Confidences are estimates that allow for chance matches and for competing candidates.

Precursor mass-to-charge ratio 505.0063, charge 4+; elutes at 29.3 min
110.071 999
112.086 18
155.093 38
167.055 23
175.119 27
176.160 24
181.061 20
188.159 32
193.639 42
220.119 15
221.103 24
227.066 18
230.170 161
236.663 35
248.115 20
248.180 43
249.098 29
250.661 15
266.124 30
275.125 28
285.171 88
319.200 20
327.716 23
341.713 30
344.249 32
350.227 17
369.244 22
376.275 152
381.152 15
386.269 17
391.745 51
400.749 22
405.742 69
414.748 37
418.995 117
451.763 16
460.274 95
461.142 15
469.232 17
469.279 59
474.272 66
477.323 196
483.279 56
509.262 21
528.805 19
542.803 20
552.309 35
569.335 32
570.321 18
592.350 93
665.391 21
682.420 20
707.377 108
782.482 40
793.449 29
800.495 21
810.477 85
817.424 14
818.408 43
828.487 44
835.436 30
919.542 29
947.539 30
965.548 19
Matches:
1. (+229.16)-RNS(+79.97)LQHHQDDTK(+229.16), probability 99%
Elemental formula: C75[13C]8H136N25[15N]2O29P; Calculated mass: 2015.9944 Da; Error: +0.8 ppm; Share of listed intensity explained: 66%; Cleavages seen: 7 of 11; From protein: Centrosomal protein of 128 kDa (CEP128, Q6ZU80); Protein's organism: Homo sapiens; Observed mass: 2015.996 Da; Order not shown by the fragments: S3-H7
Identified fragments: 110.071 -> Imm-H; 477.323 -> y2; 230.170 -> whole tag; 376.275 -> y1; 707.377 -> y4; 592.350 -> y3; 285.171 -> b3-H3PO4^2; 810.477 -> b5-H3PO4; 405.742 -> b5-H3PO4^2; 474.272 -> b6-H3PO4^2; 818.408 -> y5-NH3; 193.639 -> b1^2; 569.335 -> b3-H3PO4; 947.539 -> b6-H3PO4; 835.436 -> y5; 341.713 -> b4-H3PO4^2; 266.124 -> internal-QH; 275.125 -> internal-HH; 682.420 -> b4-H3PO4; 542.803 -> b7-H3PO4^2; 112.086 -> Imm-R-NH3; 386.269 -> b1; 381.152 -> internal-HQD; 250.661 -> b2^2; 817.424 -> y5-H2O

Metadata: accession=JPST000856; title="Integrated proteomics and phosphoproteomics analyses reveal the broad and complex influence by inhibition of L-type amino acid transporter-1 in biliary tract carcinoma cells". The sample originates from Homo sapiens. Proteins were subjected to digestion with trypsin. Spectrometer: Q Exactive.